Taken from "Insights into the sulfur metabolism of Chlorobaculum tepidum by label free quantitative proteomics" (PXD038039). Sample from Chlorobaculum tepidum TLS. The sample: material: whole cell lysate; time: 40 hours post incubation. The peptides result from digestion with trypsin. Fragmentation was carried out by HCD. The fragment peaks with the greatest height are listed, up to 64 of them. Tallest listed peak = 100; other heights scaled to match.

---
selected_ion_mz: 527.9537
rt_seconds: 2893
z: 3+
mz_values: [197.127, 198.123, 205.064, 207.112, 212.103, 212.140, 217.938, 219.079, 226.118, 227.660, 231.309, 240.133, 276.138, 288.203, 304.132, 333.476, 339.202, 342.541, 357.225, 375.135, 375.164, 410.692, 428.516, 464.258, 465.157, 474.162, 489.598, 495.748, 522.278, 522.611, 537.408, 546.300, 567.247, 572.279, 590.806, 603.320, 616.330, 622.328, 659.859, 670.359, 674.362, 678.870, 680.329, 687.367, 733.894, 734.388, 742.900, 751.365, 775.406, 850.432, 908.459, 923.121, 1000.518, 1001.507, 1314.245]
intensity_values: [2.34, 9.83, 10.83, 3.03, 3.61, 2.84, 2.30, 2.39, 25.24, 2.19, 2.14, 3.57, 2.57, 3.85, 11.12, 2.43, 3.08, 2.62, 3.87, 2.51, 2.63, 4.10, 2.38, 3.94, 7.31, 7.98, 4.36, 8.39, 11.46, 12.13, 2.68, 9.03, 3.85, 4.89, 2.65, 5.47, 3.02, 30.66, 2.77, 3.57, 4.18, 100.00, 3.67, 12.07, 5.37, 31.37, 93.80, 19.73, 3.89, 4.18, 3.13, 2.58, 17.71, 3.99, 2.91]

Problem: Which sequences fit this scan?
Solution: PQLSRPQTASNQVR (confidence 99%)

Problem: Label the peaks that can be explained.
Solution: 198.12 -> a2, 226.12 -> b2, 339.20 -> b3, 357.23 -> internal-LSR, 522.28 -> parent-NH3+++, 522.61 -> parent-NH3+++ 13C, 590.81 -> b11++, 603.32 -> y5, 622.33 -> y11++, 670.36 -> y12-NH3++, 674.36 -> y6, 678.87 -> y12++, 733.89 -> y13-H2O++, 734.39 -> y13-NH3++, 742.90 -> y13++, 775.41 -> y7, 1000.52 -> y9